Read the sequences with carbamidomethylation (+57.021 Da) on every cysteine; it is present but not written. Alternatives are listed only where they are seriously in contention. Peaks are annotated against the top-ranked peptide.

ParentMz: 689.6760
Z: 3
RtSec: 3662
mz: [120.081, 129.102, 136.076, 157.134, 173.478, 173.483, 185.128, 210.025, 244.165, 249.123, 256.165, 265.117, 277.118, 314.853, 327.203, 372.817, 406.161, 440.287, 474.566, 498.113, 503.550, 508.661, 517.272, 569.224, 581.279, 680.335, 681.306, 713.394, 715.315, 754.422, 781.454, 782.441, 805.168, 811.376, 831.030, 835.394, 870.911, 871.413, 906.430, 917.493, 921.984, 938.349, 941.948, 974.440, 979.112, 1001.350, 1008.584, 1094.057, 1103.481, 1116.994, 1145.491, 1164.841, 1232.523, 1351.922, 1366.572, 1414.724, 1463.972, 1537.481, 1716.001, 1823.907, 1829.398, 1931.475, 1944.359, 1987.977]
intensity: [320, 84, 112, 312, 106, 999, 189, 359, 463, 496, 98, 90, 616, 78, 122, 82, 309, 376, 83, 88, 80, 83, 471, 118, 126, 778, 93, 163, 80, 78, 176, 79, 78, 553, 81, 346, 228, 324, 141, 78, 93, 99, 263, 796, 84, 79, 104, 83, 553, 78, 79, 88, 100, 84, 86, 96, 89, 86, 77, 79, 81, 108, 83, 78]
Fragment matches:
- 811.376: b9-H2O
- 244.165: y2
- 835.394: y15^2+
- 871.413: y16^2+ iso1
- 157.134: a2
- 941.948: y18^2+
- 870.911: y16^2+
- 185.128: b2
- 713.394: y6
- 906.430: y17^2+
- 327.203: b4
- 256.165: b3
- 129.102: y1-H2O
Potential peptides: {"ALAAAGCDVSMHGLPTDRPK": "90%"}
Calculated monoisotopic mass: 2066.0037 Da; Share of listed intensity explained: 25%; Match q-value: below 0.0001; Protein: 3-oxoacyl-[acyl-carrier-protein] reductase (CHLRE_12g495850v5, A8JDL8); Position in protein: 28-47; Protein's organism: Chlamydomonas reinhardtii; Order not fixed by the main ion series: A1-L2, G6-L14, P15-R18, P19-K20
Likely also present: FEEYMYGTSPR (2+, m/z 690.30): b2 277.118, b3 406.161, y5 517.272, b4 569.224, y6 680.335, y8 974.440, y9 1103.481, y10 1232.523

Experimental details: Species sampled: Chlamydomonas reinhardtii. The sample: material: soluble secretome of mating gametes; extract: SDS-PAGE gel slice, tryptic digest. Protease for the digest: trypsin. MS2 spectra: HCD, acquired on Orbitrap Fusion.